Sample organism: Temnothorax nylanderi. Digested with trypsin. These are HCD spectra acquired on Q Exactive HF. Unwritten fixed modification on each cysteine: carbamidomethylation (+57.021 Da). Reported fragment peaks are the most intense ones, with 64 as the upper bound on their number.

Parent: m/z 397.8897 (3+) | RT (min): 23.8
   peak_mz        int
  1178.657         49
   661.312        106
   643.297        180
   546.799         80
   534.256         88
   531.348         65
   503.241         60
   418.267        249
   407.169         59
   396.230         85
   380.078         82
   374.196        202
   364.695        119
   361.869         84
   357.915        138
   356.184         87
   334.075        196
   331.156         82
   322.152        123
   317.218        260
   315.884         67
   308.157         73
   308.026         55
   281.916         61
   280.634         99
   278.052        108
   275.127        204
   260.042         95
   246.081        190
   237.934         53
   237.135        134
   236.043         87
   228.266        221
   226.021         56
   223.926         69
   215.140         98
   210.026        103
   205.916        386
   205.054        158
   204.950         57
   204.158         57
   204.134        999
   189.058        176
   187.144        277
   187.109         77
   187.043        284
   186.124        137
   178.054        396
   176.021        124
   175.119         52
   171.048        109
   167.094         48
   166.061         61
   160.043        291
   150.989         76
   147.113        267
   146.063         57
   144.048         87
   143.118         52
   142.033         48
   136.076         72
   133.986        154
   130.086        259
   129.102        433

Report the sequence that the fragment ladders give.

Precursor: m/z 397.8897; charge: 3+; neutral mass: 1190.647 Da.

y ladder from the C-terminus, baseline water + proton = 19.018:
y1 147.113: +128.095 = K
y2 204.134: +57.021 = G
y3 317.218: +113.084 = L/I
y4 418.267: +101.049 = T
y5 531.348: +113.081 = L/I
Intact peptide (MH+) less the final y ion: 660.31 = residues left unassigned

b ladder from the N-terminus, baseline proton = 1.007:
b2 237.135: +236.128 = maybe H + V; order not shown
b3 374.196: +137.061 = H
b4 503.241: +129.045 = E
b6 661.312: +158.071 = maybe A + S, or G + T; order not shown

Combined: (236.128 Da)HE(158.071 Da)LTLGK. These steps give only the mass of each gap. L is written for L/I.

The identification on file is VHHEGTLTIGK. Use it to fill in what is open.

- VH: calculated 236.127, observed 236.128
- GT: calculated 158.069, observed 158.071
Total: 1190.641 Da calculated, 1190.647 Da from the precursor.

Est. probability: 99%
Labelled peaks: {"129.102": "y1-H2O", "130.086": "y1-NH3", "147.113": "y1", "186.124": "y2-H2O", "187.109": "y2-NH3", "204.134": "y2", "237.135": "b2", "280.634": "b5^2", "317.218": "y3", "322.152": "b6-H2O^2", "331.156": "b6^2", "356.184": "b3-H2O", "374.196": "b3", "418.267": "y4", "503.241": "b4", "531.348": "y5", "546.799": "y10^2", "643.297": "b6-H2O", "661.312": "b6"}